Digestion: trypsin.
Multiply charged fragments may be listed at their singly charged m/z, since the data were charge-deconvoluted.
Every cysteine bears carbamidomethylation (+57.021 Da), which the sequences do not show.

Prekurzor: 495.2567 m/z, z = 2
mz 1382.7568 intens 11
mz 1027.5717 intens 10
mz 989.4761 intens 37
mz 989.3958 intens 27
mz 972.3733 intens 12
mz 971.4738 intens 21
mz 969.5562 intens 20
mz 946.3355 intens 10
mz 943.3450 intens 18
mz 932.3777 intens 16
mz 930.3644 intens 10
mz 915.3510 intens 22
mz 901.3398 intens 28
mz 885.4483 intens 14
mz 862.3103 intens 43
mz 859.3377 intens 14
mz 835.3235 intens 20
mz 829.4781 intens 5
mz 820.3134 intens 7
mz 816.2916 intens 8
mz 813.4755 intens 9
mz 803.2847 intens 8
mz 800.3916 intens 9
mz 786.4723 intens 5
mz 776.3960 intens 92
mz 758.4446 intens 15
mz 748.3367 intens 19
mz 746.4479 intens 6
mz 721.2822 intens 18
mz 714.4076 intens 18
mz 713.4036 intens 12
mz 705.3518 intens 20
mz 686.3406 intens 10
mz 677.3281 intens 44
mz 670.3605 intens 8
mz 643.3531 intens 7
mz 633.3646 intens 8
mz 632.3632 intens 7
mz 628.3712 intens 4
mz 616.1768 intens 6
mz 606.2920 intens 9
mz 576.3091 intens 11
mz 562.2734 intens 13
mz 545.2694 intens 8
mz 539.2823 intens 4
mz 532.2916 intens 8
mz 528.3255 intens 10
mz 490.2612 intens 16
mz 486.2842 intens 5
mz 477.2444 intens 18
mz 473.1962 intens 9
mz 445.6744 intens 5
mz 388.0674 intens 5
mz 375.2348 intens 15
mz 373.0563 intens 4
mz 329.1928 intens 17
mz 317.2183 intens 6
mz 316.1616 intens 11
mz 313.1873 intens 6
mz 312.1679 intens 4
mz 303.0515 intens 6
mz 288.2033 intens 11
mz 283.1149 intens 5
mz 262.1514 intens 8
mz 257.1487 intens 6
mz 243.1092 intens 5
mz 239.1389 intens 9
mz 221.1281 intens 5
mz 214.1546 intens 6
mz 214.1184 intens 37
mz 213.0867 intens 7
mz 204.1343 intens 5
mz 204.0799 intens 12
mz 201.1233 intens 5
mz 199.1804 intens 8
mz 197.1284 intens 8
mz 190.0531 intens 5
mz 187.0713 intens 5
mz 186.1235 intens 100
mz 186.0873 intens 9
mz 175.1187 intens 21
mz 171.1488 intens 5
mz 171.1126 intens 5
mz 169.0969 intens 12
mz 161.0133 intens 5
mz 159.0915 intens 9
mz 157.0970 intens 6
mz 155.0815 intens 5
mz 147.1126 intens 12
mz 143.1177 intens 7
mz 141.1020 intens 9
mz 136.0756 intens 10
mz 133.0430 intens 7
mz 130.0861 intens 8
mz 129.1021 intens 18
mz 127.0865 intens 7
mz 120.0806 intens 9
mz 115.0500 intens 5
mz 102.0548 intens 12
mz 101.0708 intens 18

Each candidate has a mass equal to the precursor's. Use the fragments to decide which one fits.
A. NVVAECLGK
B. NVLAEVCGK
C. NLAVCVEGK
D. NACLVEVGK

A, sequence NVVAECLGK.

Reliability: 0.99
Fragment annotation: 186.1235 a2; 776.3960 y7; 677.3281 y6; 214.1184 b2; 129.1021 y1-18; 477.2444 y4; 147.1126 y1; 102.0548 immonium E; 606.2920 y5; 130.0861 y1-17; 133.0430 immonium C(cam); 317.2183 y3; 313.1873 b3; 204.1343 y2